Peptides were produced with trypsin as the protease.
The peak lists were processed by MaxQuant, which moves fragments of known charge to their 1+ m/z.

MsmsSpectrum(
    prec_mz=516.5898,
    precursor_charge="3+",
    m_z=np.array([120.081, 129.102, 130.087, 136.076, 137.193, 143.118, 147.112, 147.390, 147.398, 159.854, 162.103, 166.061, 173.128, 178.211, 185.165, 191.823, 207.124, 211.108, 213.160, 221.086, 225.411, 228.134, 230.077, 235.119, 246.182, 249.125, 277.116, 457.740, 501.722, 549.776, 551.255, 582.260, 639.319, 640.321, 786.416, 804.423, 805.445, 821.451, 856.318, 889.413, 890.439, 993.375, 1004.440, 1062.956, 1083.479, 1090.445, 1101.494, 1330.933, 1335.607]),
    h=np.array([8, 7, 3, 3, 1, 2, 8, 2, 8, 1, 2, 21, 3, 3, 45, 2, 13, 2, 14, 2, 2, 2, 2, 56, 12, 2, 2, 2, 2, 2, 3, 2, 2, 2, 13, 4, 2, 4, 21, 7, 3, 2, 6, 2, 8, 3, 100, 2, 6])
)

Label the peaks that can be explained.
mz,ion
147.112,y1 +K
246.182,y2 +V
639.319,y5 +FMD
889.413,y7 +SY
1004.440,y8 +N[Deamidated]
1101.494,y9 +P
551.255,y9^2
1335.607,y11 +PH
213.160,b2 +LV
129.102,y1-H2O
130.087,y1-NH3
1083.479,y9-H2O
185.165,a2
207.124,internal PH-CO
235.119,internal PH
120.081,imm F
136.076,imm Y

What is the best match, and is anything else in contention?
{"LVPHPN[Deamidated]SYFMDVK": 0.99}

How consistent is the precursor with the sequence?
The calculated m/z equals 516.5903; accordingly, the error equals -0.9 ppm.

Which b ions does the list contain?
b2.